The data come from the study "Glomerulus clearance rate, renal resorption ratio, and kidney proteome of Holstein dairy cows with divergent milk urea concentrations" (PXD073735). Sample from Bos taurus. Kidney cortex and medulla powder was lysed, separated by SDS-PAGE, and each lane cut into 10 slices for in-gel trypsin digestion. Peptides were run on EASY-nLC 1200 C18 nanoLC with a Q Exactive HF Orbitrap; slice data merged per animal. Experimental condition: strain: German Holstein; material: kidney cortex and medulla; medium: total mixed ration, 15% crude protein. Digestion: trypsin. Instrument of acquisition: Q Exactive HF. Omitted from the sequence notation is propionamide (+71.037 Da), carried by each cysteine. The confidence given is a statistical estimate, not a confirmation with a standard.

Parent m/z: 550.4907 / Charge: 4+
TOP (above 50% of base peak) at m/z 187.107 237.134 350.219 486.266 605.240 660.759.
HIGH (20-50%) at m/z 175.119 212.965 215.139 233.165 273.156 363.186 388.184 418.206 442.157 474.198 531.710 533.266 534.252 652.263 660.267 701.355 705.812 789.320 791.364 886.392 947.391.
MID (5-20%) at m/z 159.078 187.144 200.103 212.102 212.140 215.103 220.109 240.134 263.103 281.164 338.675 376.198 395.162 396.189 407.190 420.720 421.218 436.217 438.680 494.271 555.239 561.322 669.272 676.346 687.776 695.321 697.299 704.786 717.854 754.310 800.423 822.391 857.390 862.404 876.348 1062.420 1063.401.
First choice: VHIPNDDAQFDASHCDSEK, 99%
Chemical formula: C91H135N27O35S; Calculated mass: 2197.9335 Da; Error: +0.1 ppm; Share of listed intensity explained: 52%; Protein: Histone-binding protein RBBP7 (RBBP7, Q3SWX8); Position in protein: 83-101; Observed mass: 2197.934 Da; Stretches of unproven order: V1-H2, P4-N5, C15-D16, S17-K19
Peaks accounted for:
internal AS 159.078
internal AQ 200.103
internal PN 212.102
b2 237.134
internal FD 263.103
b5++ 281.164
b6++ 338.675
b3 350.219
y3 363.186
y6++ 395.162
b7++ 396.189
y7++ 438.680
internal PNDD 442.157
y8++ 474.198
y9++ 531.710
b5 561.322
y10++ 605.240
y5 652.263
y11-H2O++ 660.267
y11-NH3++ 660.759
y11++ 669.272
b6 676.346
b13-NH3++ 697.299
y12++ 704.786
b13++ 705.812
y6 789.320
b7 791.364
b8 862.404
y7 876.348
y8 947.391
y9 1062.420